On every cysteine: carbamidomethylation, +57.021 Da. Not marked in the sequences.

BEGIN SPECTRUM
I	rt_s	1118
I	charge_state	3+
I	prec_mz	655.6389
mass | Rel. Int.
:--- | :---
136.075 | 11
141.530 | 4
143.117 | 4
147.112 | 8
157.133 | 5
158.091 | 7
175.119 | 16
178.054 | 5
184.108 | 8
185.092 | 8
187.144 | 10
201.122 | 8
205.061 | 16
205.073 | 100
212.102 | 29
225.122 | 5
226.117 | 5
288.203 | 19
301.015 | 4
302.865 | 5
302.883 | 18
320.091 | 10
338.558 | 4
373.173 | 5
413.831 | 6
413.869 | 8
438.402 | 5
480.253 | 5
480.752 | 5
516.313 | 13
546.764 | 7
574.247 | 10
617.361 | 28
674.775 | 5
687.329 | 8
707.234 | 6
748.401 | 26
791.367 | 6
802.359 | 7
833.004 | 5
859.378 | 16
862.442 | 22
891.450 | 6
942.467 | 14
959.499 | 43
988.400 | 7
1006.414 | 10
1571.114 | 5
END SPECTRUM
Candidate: KDENSIN[+0.9840]GM[+15.9949]PNMTVELR, 99%
Formula: C79H133N23O31S2 | Precursor mass error: -1.6 ppm | Matched intensity: 56% | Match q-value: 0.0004 | Protein match: Glycogen debranching enzyme (Agl, F8VPN4) | Residues: 791-807 | Taxon: Mus musculus | Measured neutral mass: 1963.895 Da
Peak labels: y1 (175.119), y2 (288.203), y4 (516.313), y5 (617.361), y6 (748.401), y7 (862.442), y8 (959.499), y8++ (480.253), b3 (373.173), b5 (574.247), b6 (687.329), b7 (802.359), b8 (859.378), b9 (1006.414), b12++ (674.775), y1-NH3 (158.091), y8-NH3 (942.467), b2-H2O (226.117), b9-H2O (988.400), internal PN-CO (184.108), internal SI (201.122), internal PN (212.102), internal N[+0.9840]GM[+15.9949] (320.091), y8++ iso1 (480.752)

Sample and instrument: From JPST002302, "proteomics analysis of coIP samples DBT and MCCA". Material from Mus musculus was analysed. Recorded for this sample: treatment: IgG control pull-down. Digestion of the proteins employed trypsin. Note that the data were acquired on Q Exactive with HCD fragmentation.